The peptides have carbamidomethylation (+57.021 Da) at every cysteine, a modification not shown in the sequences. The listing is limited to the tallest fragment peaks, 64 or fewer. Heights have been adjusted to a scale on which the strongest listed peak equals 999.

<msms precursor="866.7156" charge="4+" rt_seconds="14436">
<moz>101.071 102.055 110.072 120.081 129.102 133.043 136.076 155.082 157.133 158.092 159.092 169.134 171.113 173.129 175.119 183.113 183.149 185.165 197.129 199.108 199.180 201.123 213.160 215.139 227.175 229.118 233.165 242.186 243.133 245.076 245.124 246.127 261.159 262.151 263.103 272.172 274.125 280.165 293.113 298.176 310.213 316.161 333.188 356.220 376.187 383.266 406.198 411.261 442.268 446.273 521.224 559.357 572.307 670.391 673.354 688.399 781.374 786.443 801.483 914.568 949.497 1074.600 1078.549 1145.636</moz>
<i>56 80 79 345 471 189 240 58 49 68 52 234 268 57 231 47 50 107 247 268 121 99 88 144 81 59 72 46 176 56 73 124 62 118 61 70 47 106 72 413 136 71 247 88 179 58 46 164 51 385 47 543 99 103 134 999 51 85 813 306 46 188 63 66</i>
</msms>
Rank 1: TPVLFDIYEIKEAIKGVGTDEACLIEILASR (0.99)
Chemical formula: C156H255N37O49S
Mass error: +0.4 ppm
Share of listed intensity explained: 90%
From protein: Annexin A11 (ANXA11, P50995)
Location: 272-302
Species: Homo sapiens
Fragment matches:
102.06  imm(E)
120.08  imm(F)
133.04  imm(C(cam))
136.08  imm(Y)
158.09  y1-17
169.13  internal PV-28
171.11  a2
175.12  y1
185.17  internal VL-28
197.13  internal PV
199.11  b2
199.18  internal LI-28
201.12  internal DI-28
213.16  internal VL
215.14  internal EI-28
227.18  internal LI
229.12  internal DI
233.17  internal LF-28
242.19  internal IK
243.13  internal EI
245.08  internal DE
245.12  y2-17
246.13  internal CL-28
261.16  internal LF
262.15  y2
263.10  internal FD
274.13  internal CL
280.17  b3-18
293.11  internal YE
298.18  b3
310.21  internal PVL
316.16  y3-17
333.19  y3
356.22  internal LIE
376.19  internal LFD
383.27  a4
406.20  internal IYE
411.26  b4
442.27  internal IKEA
446.27  y4
521.22  internal DIYE
559.36  y5
572.31  internal PVLFD
670.39  y6-18
673.35  b6
688.40  y6
786.44  b7
801.48  y7
914.57  y8
949.50  b8
1074.60  y9
1078.55  b9
1145.64  y10

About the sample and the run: Derived from Homo sapiens. Protease used: trypsin. The fragments were produced by HCD.